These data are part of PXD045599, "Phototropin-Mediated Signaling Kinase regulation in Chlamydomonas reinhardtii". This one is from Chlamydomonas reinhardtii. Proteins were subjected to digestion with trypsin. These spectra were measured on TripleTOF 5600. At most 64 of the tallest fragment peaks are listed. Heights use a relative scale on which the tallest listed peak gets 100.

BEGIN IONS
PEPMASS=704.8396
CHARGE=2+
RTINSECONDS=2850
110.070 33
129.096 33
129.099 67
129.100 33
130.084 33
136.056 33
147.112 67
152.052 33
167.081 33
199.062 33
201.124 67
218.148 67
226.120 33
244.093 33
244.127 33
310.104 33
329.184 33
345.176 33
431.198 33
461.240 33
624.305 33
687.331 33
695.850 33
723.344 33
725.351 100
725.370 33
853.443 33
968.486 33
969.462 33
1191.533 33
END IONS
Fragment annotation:
y1 +K: 147.112
y2 +A: 218.148
y4 +NE: 461.240
y5 +Y: 624.305
y6 +T: 725.351
y7 +K: 853.443
y8 +D: 968.486
b10: 1191.533
y1-NH3: 130.084
y2-NH3: 201.124
y3-H2O: 329.184
b3-H2O: 310.104
internal-NE: 244.093
Candidate: (pyro)-QSELDKTYNEAK
ID confidence: 0.99
Modifications: cyclisation to pyroglutamate on the N-terminus
Error: +9.1 ppm
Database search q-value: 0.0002
Order not shown by the fragments: Q1-L4, N9-E10